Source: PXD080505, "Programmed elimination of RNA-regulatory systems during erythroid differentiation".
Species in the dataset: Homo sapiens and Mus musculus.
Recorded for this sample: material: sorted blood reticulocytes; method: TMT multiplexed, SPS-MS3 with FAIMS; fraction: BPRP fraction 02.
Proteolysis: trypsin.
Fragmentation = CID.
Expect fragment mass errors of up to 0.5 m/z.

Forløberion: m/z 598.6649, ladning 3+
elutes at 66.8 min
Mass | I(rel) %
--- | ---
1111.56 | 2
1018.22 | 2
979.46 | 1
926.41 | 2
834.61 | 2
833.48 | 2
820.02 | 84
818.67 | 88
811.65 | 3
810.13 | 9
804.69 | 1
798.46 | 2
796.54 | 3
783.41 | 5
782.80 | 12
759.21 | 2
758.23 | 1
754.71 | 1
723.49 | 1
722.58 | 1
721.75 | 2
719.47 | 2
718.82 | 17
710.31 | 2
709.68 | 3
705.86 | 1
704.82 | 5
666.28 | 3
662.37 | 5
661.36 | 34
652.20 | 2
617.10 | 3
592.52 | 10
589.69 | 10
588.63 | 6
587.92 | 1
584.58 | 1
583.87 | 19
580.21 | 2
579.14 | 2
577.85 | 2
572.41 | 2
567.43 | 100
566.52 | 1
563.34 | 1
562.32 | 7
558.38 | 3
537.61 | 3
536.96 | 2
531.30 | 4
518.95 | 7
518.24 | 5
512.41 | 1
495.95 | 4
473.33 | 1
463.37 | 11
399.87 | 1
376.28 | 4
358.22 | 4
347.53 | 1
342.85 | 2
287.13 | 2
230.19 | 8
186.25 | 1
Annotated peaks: 376.28: y(1) +K(tmt), 562.32: y(3) +VS, 798.46: y(5) +D(na)V, 537.61: y(8)^2+ +FGA, 704.82: y(11)^2+ +SFT, 287.13: b(1) +(tmt)-G, 567.43: b(9)^2+, 666.28: b(11)^2+ +VV, 558.38: b(9)-H2O^2+, 463.37: y(2) or b(7)^2+, 661.36: y(4) or y(10)^2+, 563.34: y(3) isotope
Candidates, best first:
1. (tmt)-GVSFTFGADVVSK(tmt) plus a sodium ion in place of a proton (+21.982 Da), site not determined | 40%